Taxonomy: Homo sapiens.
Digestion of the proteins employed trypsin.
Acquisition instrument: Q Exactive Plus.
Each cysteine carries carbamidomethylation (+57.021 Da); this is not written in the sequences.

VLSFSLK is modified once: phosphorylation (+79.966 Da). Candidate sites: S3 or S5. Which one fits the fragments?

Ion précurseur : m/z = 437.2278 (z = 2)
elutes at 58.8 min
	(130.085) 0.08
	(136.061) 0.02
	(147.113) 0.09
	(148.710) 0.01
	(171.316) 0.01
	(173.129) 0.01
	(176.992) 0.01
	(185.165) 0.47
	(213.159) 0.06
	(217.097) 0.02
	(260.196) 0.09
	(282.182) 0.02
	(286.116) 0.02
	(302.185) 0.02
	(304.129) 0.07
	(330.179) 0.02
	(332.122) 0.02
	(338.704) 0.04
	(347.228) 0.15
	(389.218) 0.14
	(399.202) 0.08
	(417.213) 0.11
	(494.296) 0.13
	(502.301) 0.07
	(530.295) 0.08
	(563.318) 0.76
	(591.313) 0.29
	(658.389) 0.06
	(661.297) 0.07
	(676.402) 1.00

The fragment evidence, y3 at 347.228 and y4 at 494.296, agrees with S3 but not with S5. S3 bears the modification, and the peptide is VLS[+79.9663]FSLK.

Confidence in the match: confident, 99%
Peak labels: y1 at 147.113, y2 at 260.196, y3 at 347.228, y4 at 494.296, y5 at 661.297, b2 at 213.159, y1-NH3 at 130.085, y5-H3PO4 at 563.318, y6-H3PO4 at 676.402, y6-H3PO4^2+ at 338.704, b3-H3PO4 at 282.182, a2 at 185.165